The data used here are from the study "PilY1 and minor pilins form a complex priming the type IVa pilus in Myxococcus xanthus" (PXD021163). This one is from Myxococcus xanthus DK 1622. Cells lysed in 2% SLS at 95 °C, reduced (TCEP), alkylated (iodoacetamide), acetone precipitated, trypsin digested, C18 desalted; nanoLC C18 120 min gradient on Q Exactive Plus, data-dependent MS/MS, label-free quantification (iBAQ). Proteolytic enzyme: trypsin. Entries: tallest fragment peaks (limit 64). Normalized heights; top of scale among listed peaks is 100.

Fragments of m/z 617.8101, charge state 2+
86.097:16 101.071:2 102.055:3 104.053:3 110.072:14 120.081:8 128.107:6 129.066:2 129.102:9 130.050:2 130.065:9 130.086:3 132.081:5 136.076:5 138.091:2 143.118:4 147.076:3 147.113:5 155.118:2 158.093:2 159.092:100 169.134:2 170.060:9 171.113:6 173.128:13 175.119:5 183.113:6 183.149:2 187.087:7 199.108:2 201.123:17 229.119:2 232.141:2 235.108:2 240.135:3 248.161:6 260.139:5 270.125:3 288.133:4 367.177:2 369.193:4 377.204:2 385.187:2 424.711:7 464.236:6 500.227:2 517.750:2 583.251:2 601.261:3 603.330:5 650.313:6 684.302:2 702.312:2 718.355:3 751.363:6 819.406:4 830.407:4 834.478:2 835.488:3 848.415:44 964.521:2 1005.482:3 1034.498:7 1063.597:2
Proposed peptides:
  VTWPTWSETK, 99%
Modifications: none
Chemical formula: C58H83N13O17
Calculated mass: 1233.6030 Da
Cleavages seen: 8 of 9
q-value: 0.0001
Organism: Myxococcus xanthus
Neutral mass: 1233.606 Da
Residues whose order the peaks leave open: V1-T2
Annotation: 102.06: E immonium, 129.10: y1-H2O+, 130.09: y1-NH3+, 147.11: y1+, 159.09: W immonium, 171.11: internal PT-CO, 173.13: a2+, 183.11: b2-H2O+, 199.11: internal PT, 201.12: b2+, 248.16: y2+, 260.14: internal TW-CO, 270.13: internal TW-H2O, 288.13: internal TW, 367.18: y6-H2O++, 369.19: b3-H2O+, 377.20: y3+, 385.19: internal TWP, 424.71: y7++, 464.24: y4+, 517.75: y8++, 601.26: internal PTWSE, 650.31: y5+, 702.31: internal PTWSET, 751.36: y6+, 830.41: y7-H2O+, 848.42: y7+, 1034.50: y8+